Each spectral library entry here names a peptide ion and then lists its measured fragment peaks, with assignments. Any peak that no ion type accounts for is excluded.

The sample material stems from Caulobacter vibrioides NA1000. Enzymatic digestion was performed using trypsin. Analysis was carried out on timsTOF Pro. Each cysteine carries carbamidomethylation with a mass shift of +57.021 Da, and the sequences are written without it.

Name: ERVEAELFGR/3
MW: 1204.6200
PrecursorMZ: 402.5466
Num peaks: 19
268.138 12 b2-H2O
269.120 20 b2-NH3
286.152 36 b2
338.176 7 y6-NH3^2
362.176 19 y3-NH3
367.211 6 b3-H2O
368.195 11 b3-NH3
379.212 57 y3
385.221 9 b3
479.232 6 b8-NH3^2
486.268 38 a4
492.291 42 y4
514.263 100 b4
557.303 20 a5
567.284 7 b5-H2O
585.296 58 b5
621.345 10 y5
686.347 62 a6
714.343 45 b6
P(correct): 0.99

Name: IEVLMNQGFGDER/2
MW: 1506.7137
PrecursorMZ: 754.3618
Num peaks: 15
243.134 99 b2
304.158 18 y2
342.205 74 b3
427.290 51 a4
453.193 30 y8-NH3^2
455.289 17 b4
461.701 35 y8^2
476.217 22 y4
680.301 42 y6
700.380 20 b6
745.853 38 parent-NH3^2
808.349 35 y7
922.404 100 y8
1053.443 79 y9
1166.527 95 y10
P(correct): 0.99

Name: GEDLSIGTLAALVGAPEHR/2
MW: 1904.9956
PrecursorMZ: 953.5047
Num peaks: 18
302.098 11 b3
312.178 17 y2
484.209 12 b5-H2O
502.214 8 b5
538.275 46 y4
597.286 23 b6-H2O
615.296 12 b6
666.336 56 y6
755.358 23 b8-H2O
765.403 24 y7
802.966 11 y16^2
857.444 12 b18-H2O^2
944.504 10 parent-H2O^2
1020.557 12 y10
1028.524 9 b11
1240.687 9 b13
1291.734 16 y13
1906.004 100 parent
P(correct): 0.98